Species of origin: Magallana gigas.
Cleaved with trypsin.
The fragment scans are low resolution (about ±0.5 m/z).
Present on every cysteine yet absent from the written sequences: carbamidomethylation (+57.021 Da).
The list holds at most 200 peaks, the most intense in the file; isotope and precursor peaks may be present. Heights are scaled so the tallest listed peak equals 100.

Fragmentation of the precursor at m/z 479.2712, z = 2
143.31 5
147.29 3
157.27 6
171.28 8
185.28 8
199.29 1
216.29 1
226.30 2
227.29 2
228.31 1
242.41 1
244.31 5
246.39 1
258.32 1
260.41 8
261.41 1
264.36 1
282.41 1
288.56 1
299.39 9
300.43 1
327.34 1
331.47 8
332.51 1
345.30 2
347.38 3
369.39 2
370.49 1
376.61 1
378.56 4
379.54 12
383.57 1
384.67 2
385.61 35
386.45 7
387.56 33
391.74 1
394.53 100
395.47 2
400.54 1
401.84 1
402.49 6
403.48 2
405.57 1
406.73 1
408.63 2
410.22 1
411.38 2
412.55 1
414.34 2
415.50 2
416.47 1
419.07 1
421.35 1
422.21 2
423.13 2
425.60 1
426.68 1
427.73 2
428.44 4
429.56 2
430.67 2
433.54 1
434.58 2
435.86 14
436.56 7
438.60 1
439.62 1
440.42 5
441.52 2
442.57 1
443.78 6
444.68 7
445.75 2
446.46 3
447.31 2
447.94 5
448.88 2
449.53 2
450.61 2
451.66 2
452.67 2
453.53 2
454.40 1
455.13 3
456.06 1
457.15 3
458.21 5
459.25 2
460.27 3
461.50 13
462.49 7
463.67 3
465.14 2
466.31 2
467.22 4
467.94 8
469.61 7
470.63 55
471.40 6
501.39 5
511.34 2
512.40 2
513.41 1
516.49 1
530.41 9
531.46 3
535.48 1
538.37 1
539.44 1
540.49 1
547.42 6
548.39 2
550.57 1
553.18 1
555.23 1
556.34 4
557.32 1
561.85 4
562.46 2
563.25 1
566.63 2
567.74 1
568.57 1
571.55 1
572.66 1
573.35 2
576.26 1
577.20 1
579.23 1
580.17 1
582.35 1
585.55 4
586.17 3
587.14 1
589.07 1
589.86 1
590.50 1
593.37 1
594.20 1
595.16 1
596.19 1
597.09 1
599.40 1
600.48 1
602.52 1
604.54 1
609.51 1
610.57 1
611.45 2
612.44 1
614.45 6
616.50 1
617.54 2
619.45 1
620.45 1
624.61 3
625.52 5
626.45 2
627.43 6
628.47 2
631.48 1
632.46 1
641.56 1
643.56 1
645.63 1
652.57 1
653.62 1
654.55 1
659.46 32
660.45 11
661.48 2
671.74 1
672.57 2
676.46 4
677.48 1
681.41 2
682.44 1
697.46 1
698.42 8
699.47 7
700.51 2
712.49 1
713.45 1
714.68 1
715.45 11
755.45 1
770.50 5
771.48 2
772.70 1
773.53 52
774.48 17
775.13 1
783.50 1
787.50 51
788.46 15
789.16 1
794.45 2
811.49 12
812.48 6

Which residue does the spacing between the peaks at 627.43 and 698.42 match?
With a residue mass of 71.04, alanine (A) matches the gap of 70.99.

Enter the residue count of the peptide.
It has 9 residues.

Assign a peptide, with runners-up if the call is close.
1) AVQEQAALK	99%

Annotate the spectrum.
394.53: y7(2+) | 470.63: precursor-18(2+) | 787.50: y7 | 659.46: y6 | 788.46: y7 13C | 811.49: b8 | 660.45: y6 13C | 530.41: y5 | 299.39: b3 | 698.42: b7 | 171.28: b2 | 260.41: y2 | 627.43: b6 | 812.48: b8 13C | 770.50: y7-17 | 556.34: b5 | 147.29: y1 | 531.46: y5 13C | 771.48: y7-17 13C | 628.47: b6 13C | 557.32: b5 13C

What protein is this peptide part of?
Ion transport domain-containing protein (A0A8W8JLH0), residues 1087 to 1095 (not unique: other genes encoding it, 1).

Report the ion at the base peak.
The peak at m/z 394.53 is the ion y7(2+), which here means the last 7 residues (QEQAALK), charge 2+.

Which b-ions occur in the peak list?
b2, b3, b5, b6, b7 and b8.

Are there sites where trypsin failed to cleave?
No missed sites.